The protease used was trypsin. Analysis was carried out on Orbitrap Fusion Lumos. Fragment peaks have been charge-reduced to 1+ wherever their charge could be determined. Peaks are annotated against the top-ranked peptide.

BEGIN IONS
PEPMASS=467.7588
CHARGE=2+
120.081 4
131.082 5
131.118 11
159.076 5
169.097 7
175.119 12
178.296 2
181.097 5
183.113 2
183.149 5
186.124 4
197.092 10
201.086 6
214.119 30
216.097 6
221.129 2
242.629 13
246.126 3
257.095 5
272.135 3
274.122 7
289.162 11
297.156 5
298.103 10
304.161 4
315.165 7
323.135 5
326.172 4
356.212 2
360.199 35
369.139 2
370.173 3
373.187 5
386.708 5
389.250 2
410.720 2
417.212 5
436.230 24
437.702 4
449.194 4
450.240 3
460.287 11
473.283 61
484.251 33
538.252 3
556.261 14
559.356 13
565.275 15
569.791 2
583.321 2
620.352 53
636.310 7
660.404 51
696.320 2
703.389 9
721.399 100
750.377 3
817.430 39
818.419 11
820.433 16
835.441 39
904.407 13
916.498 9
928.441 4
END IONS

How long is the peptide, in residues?
Length: 8 residues.

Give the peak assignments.
175.119: y1 +R; 289.162: y2 +N; 360.199: y3 +A; 473.283: y4 +L; 620.352: y5 +F; 721.399: y6 +T; 835.441: y7 +N; 214.119: b2 +VN; 315.165: b3 +T; 272.135: y2-NH3; 703.389: y6-H2O; 817.430: y7-H2O; 818.419: y7-NH3; 197.092: b2-NH3; 297.156: b3-H2O; 186.124: a2; 216.097: int(NT); 120.081: imm F

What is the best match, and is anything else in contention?
VNTFLANR
Assignment confidence: 99%

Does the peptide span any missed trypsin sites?
None present.